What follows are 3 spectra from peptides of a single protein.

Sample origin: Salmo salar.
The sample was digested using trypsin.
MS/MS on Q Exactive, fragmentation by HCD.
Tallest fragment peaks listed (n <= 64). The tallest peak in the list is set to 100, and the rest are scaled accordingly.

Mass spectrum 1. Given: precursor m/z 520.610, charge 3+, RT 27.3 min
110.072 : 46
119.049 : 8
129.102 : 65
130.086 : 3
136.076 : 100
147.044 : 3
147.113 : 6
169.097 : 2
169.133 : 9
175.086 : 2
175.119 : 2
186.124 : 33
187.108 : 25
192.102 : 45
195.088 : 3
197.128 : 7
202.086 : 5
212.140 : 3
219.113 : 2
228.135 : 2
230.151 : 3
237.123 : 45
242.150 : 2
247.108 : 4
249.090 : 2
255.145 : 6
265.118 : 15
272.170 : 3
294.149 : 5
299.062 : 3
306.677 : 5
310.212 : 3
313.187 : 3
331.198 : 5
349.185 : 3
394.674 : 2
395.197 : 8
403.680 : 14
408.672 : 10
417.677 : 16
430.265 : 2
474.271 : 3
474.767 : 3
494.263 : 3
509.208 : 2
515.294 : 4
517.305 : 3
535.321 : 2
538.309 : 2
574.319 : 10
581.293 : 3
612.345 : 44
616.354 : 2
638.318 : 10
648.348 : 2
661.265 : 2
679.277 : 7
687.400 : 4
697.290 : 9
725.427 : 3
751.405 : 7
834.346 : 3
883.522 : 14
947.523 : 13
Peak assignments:
147.113: y1
294.149: y2
395.197: y3
494.263: y4
581.293: y5
638.318: y6
751.405: y7
947.523: y9
474.271: y9^2
538.309: y10^2
648.348: y12^2
265.118: b2
129.102: y1-H2O
130.086: y1-NH3
230.151: y2-CH4SO
331.198: y3-CH4SO
430.265: y4-CH4SO
687.400: y7-CH4SO
883.522: y9-CH4SO
616.354: y12-CH4SO^2
247.108: b2-H2O
574.319: b11-H2O^2
237.123: a2
310.212: int. PVL
349.185: int. YGK
136.076: immonium Y
Likeliest peptide: YTYGKPVLGSVTM[+15.9949]K (99%)
Probably co-isolated: HGGEQTSHIPSGVPR (3+, m/z 520.26): y1 175.119, b2 195.088, y2 272.170, b5 509.208, y5 515.294, y6 612.345, b7 697.290, y7 725.427, b8 834.346

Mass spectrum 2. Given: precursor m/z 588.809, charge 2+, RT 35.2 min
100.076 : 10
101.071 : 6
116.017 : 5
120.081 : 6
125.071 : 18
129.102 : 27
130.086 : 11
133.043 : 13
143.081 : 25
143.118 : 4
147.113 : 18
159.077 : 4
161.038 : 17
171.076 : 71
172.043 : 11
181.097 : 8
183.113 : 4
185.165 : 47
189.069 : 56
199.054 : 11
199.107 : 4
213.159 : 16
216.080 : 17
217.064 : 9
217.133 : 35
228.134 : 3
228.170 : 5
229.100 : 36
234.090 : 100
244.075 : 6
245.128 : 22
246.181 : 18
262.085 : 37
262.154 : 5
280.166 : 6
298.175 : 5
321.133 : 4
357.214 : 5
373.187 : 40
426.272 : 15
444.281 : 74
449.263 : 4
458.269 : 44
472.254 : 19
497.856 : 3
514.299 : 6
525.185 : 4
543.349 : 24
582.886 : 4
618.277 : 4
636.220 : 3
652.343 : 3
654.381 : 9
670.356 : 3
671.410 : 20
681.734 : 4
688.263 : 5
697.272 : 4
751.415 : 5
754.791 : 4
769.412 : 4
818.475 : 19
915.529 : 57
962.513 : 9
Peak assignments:
147.113: y1
246.181: y2
444.281: y4
543.349: y5
671.410: y6
818.475: y7
915.529: y8
458.269: y8^2
262.085: b2
129.102: y1-H2O
130.086: y1-NH3
228.170: y2-H2O
426.272: y4-H2O
654.381: y6-NH3
449.263: y8-H2O^2
244.075: b2-H2O
133.043: a1
234.090: a2
181.097: int. TP-H2O
199.107: int. TP
217.133: int. PF-CO
228.134: int. QV
245.128: int. PF
280.166: int. VPT-H2O
298.175: int. VPT
373.187: int. PFQ
472.254: int. PFQV
670.356: int. PFQVPT
101.071: immonium Q
120.081: immonium F
Likeliest peptide: C[+57.0215]TPFQVPTVK (99%)

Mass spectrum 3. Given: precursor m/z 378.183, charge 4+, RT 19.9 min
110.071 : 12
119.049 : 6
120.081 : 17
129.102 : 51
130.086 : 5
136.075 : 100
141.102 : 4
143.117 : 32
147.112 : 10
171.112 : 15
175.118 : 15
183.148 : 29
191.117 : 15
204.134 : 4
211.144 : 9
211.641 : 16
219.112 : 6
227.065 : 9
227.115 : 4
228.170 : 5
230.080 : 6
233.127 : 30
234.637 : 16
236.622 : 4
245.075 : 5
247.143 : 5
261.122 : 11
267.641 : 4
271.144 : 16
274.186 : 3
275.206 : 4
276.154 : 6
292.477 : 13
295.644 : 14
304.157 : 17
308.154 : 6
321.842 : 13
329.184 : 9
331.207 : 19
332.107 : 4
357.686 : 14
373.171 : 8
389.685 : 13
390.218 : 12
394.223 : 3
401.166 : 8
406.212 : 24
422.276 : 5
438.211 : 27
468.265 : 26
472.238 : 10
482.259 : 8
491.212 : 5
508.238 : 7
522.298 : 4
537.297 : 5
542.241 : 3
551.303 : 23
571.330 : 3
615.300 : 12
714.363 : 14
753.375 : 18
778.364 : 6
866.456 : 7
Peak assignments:
175.118: y1
274.186: y2
331.207: y3
468.265: y4
234.637: y4^2
615.300: y5
308.154: y5^2
778.364: y6
389.685: y6^2
438.211: y7^2
292.477: y7^3
228.170: b2
472.238: b4
236.622: b4^2
551.303: y5-CH4SO
276.154: y5-CH4SO^2
714.363: y6-CH4SO
357.686: y6-CH4SO^2
406.212: y7-CH4SO^2
211.144: b2-NH3
373.171: int. KED
110.071: immonium H
136.075: immonium Y
Likeliest peptide: VKEDYPYM[+15.9949]HGVR (99%)

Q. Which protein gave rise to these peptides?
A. Alpha-2-macroglobulin (LOC106580937, A0ABM3DLD8).